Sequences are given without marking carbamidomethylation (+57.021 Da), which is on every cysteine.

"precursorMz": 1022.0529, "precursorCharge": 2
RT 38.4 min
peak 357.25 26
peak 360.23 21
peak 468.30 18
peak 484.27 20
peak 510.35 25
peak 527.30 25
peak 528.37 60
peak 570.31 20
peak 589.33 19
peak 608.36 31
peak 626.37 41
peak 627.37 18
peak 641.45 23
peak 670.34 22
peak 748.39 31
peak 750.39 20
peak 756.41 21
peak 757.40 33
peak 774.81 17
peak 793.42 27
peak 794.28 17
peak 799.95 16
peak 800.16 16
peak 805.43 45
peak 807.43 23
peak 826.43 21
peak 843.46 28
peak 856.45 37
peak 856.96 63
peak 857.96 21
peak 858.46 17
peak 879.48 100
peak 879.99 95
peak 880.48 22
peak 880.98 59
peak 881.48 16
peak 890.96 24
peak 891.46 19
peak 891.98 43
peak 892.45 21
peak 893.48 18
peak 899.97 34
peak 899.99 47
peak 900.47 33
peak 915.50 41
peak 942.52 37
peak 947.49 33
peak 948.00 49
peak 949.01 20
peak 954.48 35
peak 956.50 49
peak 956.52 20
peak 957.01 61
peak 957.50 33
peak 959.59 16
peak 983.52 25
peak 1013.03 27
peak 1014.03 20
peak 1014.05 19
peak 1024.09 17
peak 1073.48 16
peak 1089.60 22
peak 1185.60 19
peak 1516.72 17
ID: ITAPSGVEAQPVHDLPVSIL
Estimated probability: 99%
PTMs: none; Chemical formula: C92H151N23O29; Mass error: -6.6 ppm; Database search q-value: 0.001; From protein: Host cell factor 1 (HCFC1, P51610); Residues: 963-982; Species: Homo sapiens; Precursor neutral mass: 2042.091 Da
Peak assignments:
879.48 → y17^2+
528.37 → y5
956.50 → b19^2+ or y19-18^2+
899.99 → b18^2+
626.37 → b7
856.45 → b17^2+
954.48 → b10
608.36 → b7-18
1013.03 → precursor-18^2+
527.30 → b6
641.45 → y6
1089.60 → y10
756.41 → y7
826.43 → b9
627.37 → b7 M+1
1516.72 → y14

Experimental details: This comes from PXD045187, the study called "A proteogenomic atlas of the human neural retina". The analysed material came from Homo sapiens. Conditions of this sample: material: neural retina; clinical group: healthy (no visual impairment). Protein digestion was performed with chymotrypsin. These spectra were measured on timsTOF Pro 2. Expect fragment mass errors of up to 0.5 m/z.